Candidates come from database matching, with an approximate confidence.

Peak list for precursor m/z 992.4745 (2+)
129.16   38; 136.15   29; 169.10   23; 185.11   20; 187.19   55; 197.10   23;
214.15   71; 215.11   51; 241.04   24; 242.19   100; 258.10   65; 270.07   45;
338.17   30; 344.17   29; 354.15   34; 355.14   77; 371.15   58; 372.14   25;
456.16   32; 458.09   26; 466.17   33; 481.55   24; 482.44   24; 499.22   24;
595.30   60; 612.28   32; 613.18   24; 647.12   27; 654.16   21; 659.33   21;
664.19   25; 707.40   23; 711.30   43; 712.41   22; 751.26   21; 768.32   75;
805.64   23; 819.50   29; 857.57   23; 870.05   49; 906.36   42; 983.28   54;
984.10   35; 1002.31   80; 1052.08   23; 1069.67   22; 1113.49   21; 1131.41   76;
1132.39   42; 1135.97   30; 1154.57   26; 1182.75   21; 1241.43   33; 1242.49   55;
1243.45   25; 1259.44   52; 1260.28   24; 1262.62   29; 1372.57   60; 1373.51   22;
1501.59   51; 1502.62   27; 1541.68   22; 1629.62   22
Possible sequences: {"QLLQELQESFGGPTGEHN": "firm, 99%"}
Theoretical neutral mass: 1982.9334 Da
Mass error: +0.5 ppm
Matched intensity: 52%
Bonds covered: 13 of 17
Measured neutral mass: 1982.934 Da
Specificity: one end was not made by the enzyme
Annotation:
214.15	a2
242.19	b2
270.07	y2
338.17	b3-NH3
355.14	b3
456.16	y4
458.09	y9 2+
466.17	b4-NH3
595.30	b5-NH3
612.28	b5
654.16	y6
707.40	b6-H2O
711.30	y7
712.41	y7 isotope
751.26	y8-NH3 or y14 2+
768.32	y8
983.28	prec-H2O 2+
1002.31	y10
1113.49	y11-H2O
1131.41	y11
1132.39	y11 isotope
1259.44	y12
1260.28	y12 isotope
1372.57	y13
1373.51	y13 isotope
1501.59	y14
1502.62	y14 isotope
1629.62	y15

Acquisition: Proteins were proteolysed with trypsin. The measurements used Orbitrap Fusion as the mass spectrometer and HCD for fragmentation. Low-resolution MS/MS; allow 0.5 m/z on fragment masses.